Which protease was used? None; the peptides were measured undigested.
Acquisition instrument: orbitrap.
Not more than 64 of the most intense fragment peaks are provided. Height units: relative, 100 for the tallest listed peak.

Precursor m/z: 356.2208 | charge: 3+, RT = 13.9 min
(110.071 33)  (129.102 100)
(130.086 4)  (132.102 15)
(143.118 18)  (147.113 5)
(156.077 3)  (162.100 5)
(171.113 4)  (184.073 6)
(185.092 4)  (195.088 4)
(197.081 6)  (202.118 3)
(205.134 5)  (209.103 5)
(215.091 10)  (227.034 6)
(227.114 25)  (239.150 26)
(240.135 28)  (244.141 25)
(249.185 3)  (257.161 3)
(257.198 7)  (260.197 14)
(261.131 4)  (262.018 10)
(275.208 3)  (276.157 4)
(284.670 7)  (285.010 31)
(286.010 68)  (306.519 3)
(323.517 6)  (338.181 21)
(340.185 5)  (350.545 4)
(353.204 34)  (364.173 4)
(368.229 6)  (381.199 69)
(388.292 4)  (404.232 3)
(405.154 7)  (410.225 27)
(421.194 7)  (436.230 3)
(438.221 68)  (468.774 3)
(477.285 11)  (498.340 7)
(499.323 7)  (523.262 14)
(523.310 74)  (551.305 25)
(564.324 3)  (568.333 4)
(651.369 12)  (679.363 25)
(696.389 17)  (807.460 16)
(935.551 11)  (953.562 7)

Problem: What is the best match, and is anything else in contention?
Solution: SRHGIQKKL [very strong, 99%]

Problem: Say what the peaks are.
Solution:
imm. H 110.071
y1 132.102
b2-NH3 227.114
b2 244.141
y2 260.197
b5²⁺ 276.157
b6²⁺ 340.185
precursor-NH3³⁺ 350.545
a3 353.204
b3-NH3 364.173
b3 381.199
y3 388.292
b7²⁺ 404.232
a4 410.225
b4-NH3 421.194
HGIQ internal 436.230
b4 438.221
y4-H2O 498.340
y4-NH3 499.323
a5 523.310
b5 551.305
a6 651.369
b6 679.363
b7 807.460
b8 935.551

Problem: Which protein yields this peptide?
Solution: Sp110 nuclear body protein (SP110, Q9HB58), residues 304 to 312.